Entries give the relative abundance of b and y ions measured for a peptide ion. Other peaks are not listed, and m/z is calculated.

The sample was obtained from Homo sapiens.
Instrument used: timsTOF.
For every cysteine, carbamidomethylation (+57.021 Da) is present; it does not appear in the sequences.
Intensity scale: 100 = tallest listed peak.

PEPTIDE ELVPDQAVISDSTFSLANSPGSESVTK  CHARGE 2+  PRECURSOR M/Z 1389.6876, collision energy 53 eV
434.261		73 (y4)
563.304		54 (y5)
650.336		34 (y6)
682.341		63 (b6)
707.357		100 (y7)
753.378		44 (b7)
804.410		65 (y8)
852.446		42 (b8)
891.442		34 (y9)
965.530		54 (b9)
1005.485		52 (y10)
1167.589		36 (b11)

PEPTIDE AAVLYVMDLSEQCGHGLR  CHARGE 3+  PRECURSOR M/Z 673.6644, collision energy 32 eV
242.150		44 (b3)
345.224		19 (y3)
355.234		52 (b4)
414.201		36 (y7^2+)
478.722		27 (y8^2+)
482.283		23 (y4)
518.297		25 (b5)
522.238		37 (y9^2+)
539.305		22 (y5)
578.780		84 (y10^2+)
617.366		14 (b6)
636.294		34 (y11^2+)
699.336		43 (y6)
701.814		82 (y12^2+)
751.348		100 (y13^2+)
827.394		30 (y7)
832.880		61 (y14^2+)
889.422		63 (y15^2+)
938.956		37 (y16^2+)
956.437		34 (y8)
974.474		29 (y17^2+)
1043.469		25 (y9)
1156.553		17 (y10)
1271.580		27 (y11)
1402.620		10 (y12)

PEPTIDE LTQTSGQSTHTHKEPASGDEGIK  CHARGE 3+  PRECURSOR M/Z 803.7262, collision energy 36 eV
565.788		100 (y11^2+)
684.841		88 (y13^2+)
753.371		40 (y14^2+)
768.874		64 (b14^2+)
803.389		68 (b8)
817.400		62 (b15^2+)
873.431		47 (y9)
939.951		60 (y18^2+)
983.467		57 (y19^2+)
1033.990		40 (y20^2+)
1046.980		92 (b20^2+)
1098.020		74 (y21^2+)
1130.569		42 (y11)
1148.544		82 (y22^2+)
1279.603		24 (b12)

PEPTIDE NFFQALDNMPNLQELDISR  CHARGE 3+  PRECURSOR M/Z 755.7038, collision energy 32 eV
262.151		80 (y2)
409.187		32 (b3)
487.269		100 (y8^2+)
490.262		50 (y4)
537.246		47 (b4)
544.291		91 (y9^2+)
592.817		98 (y10^2+)
603.346		36 (y5)
608.283		89 (b5)
658.337		83 (y11^2+)
721.367		74 (b6)
732.389		67 (y6)
829.414		55 (y14^2+)
836.394		98 (b7)
860.447		26 (y7)
864.933		29 (y15^2+)
950.437		45 (b8)
973.531		33 (y8)
1002.496		45 (y17^2+)
1081.477		28 (b9)
1184.627		49 (y10)

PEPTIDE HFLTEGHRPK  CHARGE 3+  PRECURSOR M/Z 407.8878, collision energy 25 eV
285.135		42 (b2)
297.677		100 (y5^2+)
362.198		46 (y6^2+)
398.219		84 (b3)
400.267		64 (y3)
412.722		68 (y7^2+)
469.264		86 (y8^2+)
489.749		26 (b8^2+)
499.266		47 (b4)
537.326		36 (y4)
542.799		29 (y9^2+)
594.347		61 (y5)
628.309		19 (b5)
685.330		34 (b6)
723.390		34 (y6)
824.437		36 (y7)
937.521		29 (y8)

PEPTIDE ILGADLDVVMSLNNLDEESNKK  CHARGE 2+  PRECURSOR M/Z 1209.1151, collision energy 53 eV
470.261		50 (b5)
476.283		66 (y4)
583.345		50 (b6)
605.325		95 (y5)
734.368		52 (y6)
797.440		100 (b8)
849.395		41 (y7)
1190.565		53 (y10)
1303.649		35 (y11)
1390.681		27 (y12)
1521.721		59 (y13)

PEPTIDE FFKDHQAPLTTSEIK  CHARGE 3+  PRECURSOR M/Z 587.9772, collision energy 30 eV
260.197		63 (y2)
295.144		61 (b2)
389.239		60 (y3)
444.755		83 (y8^2+)
476.271		66 (y4)
486.240		96 (b8^2+)
577.319		49 (y5)
612.833		40 (y11^2+)
670.346		53 (y12^2+)
675.325		82 (b5)
678.367		74 (y6)
734.394		39 (y13^2+)
791.451		100 (y7)
803.383		63 (b6)
807.928		61 (y14^2+)
808.409		46 (b14^2+)
888.504		88 (y8)
959.541		65 (y9)
1084.557		59 (b9)
1087.599		44 (y10)

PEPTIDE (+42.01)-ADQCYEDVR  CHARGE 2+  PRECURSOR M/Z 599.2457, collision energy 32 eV
229.082		26 (b2)
274.187		32 (y2)
357.140		8 (b3)
389.214		27 (y3)
517.171		27 (b4)
518.257		18 (y4)
681.320		100 (y5)
809.277		14 (b6)
841.351		94 (y6)
924.304		12 (b7)
969.409		14 (y7)
1023.372		15 (b8)
1084.436		8 (y8)

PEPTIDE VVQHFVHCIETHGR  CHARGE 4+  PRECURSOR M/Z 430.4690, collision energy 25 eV
369.199		41 (y3)
424.232		100 (b7^2+)
436.706		69 (y7^2+)
470.247		22 (y4)
504.248		53 (b8^2+)
505.235		90 (y8^2+)
554.769		41 (y9^2+)
599.290		55 (y5)
625.311		37 (b10^2+)
628.304		38 (y10^2+)
696.833		47 (y11^2+)
712.374		26 (y6)
872.404		17 (y7)
1009.463		23 (y8)
1108.532		28 (y9)

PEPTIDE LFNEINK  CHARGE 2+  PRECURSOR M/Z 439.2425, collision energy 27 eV
261.156		55 (y2)
261.160		82 (b2)
374.240		70 (y3)
375.203		70 (b3)
503.282		100 (y4)
504.245		31 (b4)
617.325		62 (y5)
731.372		72 (b6)
764.394		50 (y6)

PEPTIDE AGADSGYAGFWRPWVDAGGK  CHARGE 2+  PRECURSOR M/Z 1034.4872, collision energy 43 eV
315.130		100 (b4)
546.288		94 (y6)
829.420		62 (y8)
985.521		65 (y9)
1083.453		62 (b11)

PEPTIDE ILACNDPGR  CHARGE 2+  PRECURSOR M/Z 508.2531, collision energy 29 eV
298.213		16 (b3)
329.193		80 (y3)
444.220		40 (y4)
458.243		45 (b4)
558.263		69 (y5)
687.313		59 (b6)
718.294		46 (y6)
789.331		100 (y7)
902.415		20 (y8)

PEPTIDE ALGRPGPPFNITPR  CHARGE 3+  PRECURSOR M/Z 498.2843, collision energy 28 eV
325.193		74 (b7^2+)
398.251		58 (b4)
486.303		31 (y4)
504.275		19 (b10^2+)
548.301		47 (y10^2+)
552.325		51 (b6)
600.346		62 (y5)
611.341		37 (b12^2+)
649.378		36 (b7)
654.862		100 (y12^2+)
711.404		18 (y13^2+)
747.415		16 (y6)
844.468		29 (y7)
998.542		23 (y9)
1007.542		16 (b10)

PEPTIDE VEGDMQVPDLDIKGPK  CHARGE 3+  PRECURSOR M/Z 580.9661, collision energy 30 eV
229.118		33 (b2)
271.687		23 (y5^2+)
301.187		64 (y3)
329.200		45 (y6^2+)
401.167		23 (b4)
429.282		36 (y4)
491.782		100 (y9^2+)
532.207		35 (b5)
541.316		61 (y10^2+)
542.366		17 (y5)
657.393		30 (y6)
660.266		54 (b6)
670.866		33 (y12^2+)
728.379		39 (y13^2+)
749.366		25 (b14^2+)
756.890		37 (y14^2+)
759.334		40 (b7)
770.477		20 (y7)
821.411		60 (y15^2+)
856.387		38 (b8)
885.504		55 (y8)
971.414		24 (b9)
982.557		86 (y9)
1081.625		13 (y10)
1209.684		41 (y11)